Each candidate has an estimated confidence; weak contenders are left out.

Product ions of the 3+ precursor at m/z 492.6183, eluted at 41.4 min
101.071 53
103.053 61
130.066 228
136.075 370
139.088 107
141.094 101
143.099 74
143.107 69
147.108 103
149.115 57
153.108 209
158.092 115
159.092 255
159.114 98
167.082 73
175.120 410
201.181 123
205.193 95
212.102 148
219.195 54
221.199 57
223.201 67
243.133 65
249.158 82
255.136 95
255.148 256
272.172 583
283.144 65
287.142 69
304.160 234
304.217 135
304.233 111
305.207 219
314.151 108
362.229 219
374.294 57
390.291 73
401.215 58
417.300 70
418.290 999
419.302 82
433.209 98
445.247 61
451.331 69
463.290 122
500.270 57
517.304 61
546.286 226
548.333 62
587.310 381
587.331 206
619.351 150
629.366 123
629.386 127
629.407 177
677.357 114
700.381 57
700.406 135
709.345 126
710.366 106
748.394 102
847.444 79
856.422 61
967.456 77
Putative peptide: (+304.21)-LPNFLSVEPR (90%) / (+304.21)-GWEAVLAAAQR (10%)
Different peptides fit this precursor.
Theoretical neutral mass: 1474.8451 Da; Precursor mass error: -8.1 ppm; Cleavages seen: 7 of 9; Precursor neutral mass: 1474.833 Da
Ion assignments for the first candidate:
158.09: y1-17
175.12: y1
255.15: y2-17
272.17: y2
401.22: y3
418.29: b1
587.31: y5
629.39: b3
700.41: y6

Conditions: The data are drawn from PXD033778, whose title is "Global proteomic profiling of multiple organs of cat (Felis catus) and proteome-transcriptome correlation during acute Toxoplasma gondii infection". The sample was prepared from Felis catus. Recorded for this sample: time: 7 days post-infection. The proteins underwent trypsin digestion. The instrument in this experiment was TripleTOF 5600.